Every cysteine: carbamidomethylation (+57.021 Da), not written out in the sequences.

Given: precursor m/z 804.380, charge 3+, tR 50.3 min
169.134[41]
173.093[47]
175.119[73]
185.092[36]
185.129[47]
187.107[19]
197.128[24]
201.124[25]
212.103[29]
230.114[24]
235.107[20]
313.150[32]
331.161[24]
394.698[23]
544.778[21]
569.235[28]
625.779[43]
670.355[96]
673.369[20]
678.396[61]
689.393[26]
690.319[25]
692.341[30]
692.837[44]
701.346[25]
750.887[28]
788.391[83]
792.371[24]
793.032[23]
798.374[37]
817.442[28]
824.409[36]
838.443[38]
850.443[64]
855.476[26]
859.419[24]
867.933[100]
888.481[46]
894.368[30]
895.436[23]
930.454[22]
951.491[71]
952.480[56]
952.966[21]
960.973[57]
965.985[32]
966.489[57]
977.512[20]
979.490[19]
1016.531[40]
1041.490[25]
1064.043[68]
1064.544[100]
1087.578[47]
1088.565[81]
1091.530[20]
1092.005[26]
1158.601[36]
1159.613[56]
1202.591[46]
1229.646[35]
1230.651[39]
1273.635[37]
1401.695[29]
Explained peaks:
y1 +R	175.119
y6	678.396
y8 +GD	850.443
y9 +T	951.491
y10²⁺ +H	544.778
y11 +N	1202.591
y12 +A	1273.635
y13 +Q	1401.695
y13²⁺	701.346
y14²⁺ +V	750.887
y15²⁺ +F	824.409
y16²⁺ +S	867.933
y17²⁺ +W	960.973
b2 +QT	230.114
b3 +T	331.161
y13-H2O²⁺	692.341
y13-NH3²⁺	692.837
y16-NH3²⁺	859.419
b2-H2O	212.103
b3-H2O	313.150
b16-NH3²⁺	894.368
precursor-H2O³⁺	798.374
int SV	187.107
int SF	235.107
Sequences that fit:
1. QTTCWSFVQANHTGDAFSVVR 0.99
PTMs: only the fixed ones; Monoisotopic mass: 2410.1124 Da; Bond coverage: 14 of 20; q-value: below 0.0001

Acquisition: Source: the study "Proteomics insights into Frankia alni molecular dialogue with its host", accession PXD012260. Species: Frankia alni ACN14a. Conditions of this sample: strain: ACN14a. Digestion of the proteins employed trypsin. Measurements were performed with Q Exactive as the instrument.